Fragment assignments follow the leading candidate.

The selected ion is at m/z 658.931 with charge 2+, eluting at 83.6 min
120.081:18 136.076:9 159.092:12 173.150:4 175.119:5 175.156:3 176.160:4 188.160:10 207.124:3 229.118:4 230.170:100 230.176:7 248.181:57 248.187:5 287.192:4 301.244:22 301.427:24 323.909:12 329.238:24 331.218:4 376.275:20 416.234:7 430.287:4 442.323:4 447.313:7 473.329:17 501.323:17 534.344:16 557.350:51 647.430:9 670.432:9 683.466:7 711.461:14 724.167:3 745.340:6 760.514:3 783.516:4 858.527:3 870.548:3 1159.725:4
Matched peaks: 376.275 y1 +K[+229.1629], 447.313 y2 +A, 534.344 y3 +S, 647.430 y4 +I, 760.514 y5 +I, 329.238 b1 +[+229.1629]-V, 442.323 b2 +I, 557.350 b3 +D, 670.432 b4 +I, 783.516 b5 +I, 870.548 b6 +S, 430.287 y2-NH3, 301.244 a1, 230.170 tag ion
Candidates, best first:
1) [+229.1629]-VIDIISAK[+229.1629] | almost certain, 99%
Modified residues: a TMT 6/10/11-plex tag on the N-terminus and a TMT 6/10/11-plex tag on K8; Calculated mass: 1315.8481 Da; Explained intensity: 51%; Bond coverage: 7 of 7; Source protein: Thyroid hormone receptor interactor 11 (Trip11, B2RY51); Observed mass: 1315.847 Da; Order taken from the database: none

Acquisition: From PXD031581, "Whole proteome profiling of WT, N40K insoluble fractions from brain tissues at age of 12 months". The sample is from Mus musculus. The sample: run type: fraction series; material: hippocampus; time: 12 months of age; extract: RIPA-insoluble fraction (8 M urea, 2% SDS); tmt mix: wild type and N40K transgenic; fraction: 29. The peptides come from proteins digested with trypsin. Instrument: Q Exactive HF (fragmentation by HCD).